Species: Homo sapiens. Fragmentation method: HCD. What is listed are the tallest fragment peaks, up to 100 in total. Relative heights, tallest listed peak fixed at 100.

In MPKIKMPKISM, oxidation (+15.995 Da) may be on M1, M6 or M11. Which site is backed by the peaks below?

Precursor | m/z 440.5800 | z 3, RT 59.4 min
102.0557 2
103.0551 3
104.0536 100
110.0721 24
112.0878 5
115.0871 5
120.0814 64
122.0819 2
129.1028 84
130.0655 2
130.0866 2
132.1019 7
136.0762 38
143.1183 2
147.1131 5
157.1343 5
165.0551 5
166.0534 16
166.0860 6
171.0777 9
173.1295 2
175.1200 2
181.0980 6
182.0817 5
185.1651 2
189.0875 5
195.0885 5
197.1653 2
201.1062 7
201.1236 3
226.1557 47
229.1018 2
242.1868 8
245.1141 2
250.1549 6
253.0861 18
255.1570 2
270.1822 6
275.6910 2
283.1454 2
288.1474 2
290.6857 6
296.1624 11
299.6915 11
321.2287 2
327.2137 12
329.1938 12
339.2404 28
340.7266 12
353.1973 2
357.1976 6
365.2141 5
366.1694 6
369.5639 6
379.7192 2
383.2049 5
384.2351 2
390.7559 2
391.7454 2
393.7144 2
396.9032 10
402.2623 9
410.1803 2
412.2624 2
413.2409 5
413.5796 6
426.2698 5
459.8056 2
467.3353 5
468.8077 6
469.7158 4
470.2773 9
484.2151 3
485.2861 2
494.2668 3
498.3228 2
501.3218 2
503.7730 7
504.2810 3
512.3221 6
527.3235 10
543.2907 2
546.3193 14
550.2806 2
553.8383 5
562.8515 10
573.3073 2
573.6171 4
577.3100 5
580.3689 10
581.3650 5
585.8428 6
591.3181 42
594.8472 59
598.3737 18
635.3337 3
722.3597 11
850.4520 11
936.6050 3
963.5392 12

The modification is placed on M11, which gives MPKIKMPKISM[Oxidation]. Ion evidence (y_1 at 166.0534, y_2 at 253.0861 and y_5 at 591.3181) fits M11, not M6. When tested against y_5 at 591.3181, y_10²⁺ at 594.8472 and b_5 at 598.3737, the placement at M11 holds and the placement at M1 does not.

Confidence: firm, 99%
Fragment matches: 102.0557 is y_1-CH4SO, 104.0536 is M immonium, 166.0534 is y_1, 189.0875 is y_2-CH4SO, 201.1062 is a_2, 229.1018 is b_2, 253.0861 is y_2, 290.6857 is b_5-H2O²⁺, 296.1624 is y_5²⁺, 299.6915 is b_5²⁺, 339.2404 is internal-PKI, 357.1976 is b_3, 365.2141 is b_6²⁺, 366.1694 is y_3, 396.9032 is y_10³⁺, 426.2698 is internal-PKIS, 467.3353 is internal-PKIK, 470.2773 is b_4, 494.2668 is y_4, 501.3218 is internal-KIKM, 527.3235 is y_5-CH4SO, 546.3193 is y_9²⁺, 562.8515 is y_10-CH4SO²⁺, 573.3073 is y_5-H2O, 580.3689 is b_5-H2O, 585.8428 is y_10-H2O²⁺, 591.3181 is y_5, 594.8472 is y_10²⁺, 598.3737 is b_5, 722.3597 is y_6, 850.4520 is y_7, 963.5392 is y_8